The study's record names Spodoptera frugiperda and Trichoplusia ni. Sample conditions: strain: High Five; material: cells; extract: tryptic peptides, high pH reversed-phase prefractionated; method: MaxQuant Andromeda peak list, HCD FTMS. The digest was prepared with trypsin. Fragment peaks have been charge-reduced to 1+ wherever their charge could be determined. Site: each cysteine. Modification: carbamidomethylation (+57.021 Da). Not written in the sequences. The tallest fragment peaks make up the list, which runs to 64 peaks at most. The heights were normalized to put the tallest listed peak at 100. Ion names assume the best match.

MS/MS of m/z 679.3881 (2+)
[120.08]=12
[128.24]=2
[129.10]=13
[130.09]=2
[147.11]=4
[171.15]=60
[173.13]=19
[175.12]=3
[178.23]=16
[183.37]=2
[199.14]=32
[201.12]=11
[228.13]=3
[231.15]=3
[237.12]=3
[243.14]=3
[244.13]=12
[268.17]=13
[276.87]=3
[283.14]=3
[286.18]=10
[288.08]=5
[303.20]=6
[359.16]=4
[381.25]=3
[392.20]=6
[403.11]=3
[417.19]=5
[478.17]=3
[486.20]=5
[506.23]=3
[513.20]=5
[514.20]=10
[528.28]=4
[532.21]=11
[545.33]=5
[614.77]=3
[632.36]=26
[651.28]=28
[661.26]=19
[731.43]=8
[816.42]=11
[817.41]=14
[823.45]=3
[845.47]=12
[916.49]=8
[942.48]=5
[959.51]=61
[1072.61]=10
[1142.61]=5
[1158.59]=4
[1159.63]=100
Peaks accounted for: {"147.11": "y1 +K", "303.20": "y3 +GV", "545.33": "y5 +LE", "632.36": "y6 +S", "731.43": "y7 +V", "845.47": "y8 +N", "959.51": "y9 +N", "1072.61": "y10 +I", "1159.63": "y11 +S", "199.14": "b2 +VV", "286.18": "b3 +S", "129.10": "y1-H2O", "130.09": "y1-NH3", "942.48": "y9-NH3", "528.28": "y10-NH3 2+", "1142.61": "y11-NH3", "268.17": "b3-H2O", "381.25": "b4-H2O", "171.15": "a2", "173.13": "internal-SI-CO", "201.12": "internal-SI", "228.13": "internal-IN", "243.14": "internal-LE"}
Plausible peptides:
  VVSINNVSLEGVK | 0.99
Modifications: none
Molecular formula: C59H104N16O20
Theoretical neutral mass: 1356.7613 Da
Share of listed intensity explained: 67%
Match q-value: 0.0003
Residues the ladder does not order: L9-E10, G11-V12